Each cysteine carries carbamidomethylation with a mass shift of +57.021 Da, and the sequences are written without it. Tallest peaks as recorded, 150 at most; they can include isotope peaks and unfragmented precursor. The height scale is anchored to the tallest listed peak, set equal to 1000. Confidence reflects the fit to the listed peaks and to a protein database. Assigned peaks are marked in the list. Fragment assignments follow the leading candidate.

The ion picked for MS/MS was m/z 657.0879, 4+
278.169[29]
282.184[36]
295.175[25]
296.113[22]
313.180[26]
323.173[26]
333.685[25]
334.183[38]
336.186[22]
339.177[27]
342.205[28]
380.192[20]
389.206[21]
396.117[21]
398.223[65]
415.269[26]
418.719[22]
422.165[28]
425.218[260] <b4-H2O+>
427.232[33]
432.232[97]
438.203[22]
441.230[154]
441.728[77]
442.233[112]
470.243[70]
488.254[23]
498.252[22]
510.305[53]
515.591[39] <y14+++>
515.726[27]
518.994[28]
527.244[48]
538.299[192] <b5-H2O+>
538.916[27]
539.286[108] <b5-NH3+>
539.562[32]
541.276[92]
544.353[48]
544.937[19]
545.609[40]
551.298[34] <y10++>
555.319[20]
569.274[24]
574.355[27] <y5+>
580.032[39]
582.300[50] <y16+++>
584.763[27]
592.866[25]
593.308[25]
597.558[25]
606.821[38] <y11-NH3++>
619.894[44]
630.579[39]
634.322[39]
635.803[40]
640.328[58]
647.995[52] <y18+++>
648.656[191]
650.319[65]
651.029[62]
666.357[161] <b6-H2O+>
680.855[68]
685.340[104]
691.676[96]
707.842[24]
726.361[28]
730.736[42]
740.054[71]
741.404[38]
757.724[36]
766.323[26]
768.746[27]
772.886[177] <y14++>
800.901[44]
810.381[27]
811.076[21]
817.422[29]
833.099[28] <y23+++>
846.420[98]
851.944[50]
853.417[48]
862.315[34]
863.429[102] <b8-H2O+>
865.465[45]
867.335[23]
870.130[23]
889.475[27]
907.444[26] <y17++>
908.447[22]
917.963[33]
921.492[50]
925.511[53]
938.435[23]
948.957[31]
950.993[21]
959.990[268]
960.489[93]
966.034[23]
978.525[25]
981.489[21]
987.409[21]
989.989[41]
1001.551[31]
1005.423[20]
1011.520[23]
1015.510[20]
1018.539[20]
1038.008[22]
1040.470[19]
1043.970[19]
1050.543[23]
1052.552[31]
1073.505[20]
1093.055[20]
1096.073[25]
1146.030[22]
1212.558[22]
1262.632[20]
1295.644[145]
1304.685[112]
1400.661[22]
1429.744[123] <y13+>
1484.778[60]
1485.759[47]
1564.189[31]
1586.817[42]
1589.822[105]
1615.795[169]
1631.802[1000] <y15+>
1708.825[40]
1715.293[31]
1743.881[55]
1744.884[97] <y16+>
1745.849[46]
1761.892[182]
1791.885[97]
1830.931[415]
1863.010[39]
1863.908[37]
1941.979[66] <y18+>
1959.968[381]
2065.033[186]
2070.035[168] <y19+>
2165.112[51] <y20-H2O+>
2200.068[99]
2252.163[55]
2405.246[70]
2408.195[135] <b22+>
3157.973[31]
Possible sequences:
#1 QISNLQQS[-18.0106]ISDAEQRGENALKDAK, 35%

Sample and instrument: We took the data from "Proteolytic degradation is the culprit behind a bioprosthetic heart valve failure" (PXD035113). organism=Homo sapiens. Proteolysis was carried out with trypsin. Instrument of acquisition: maXis.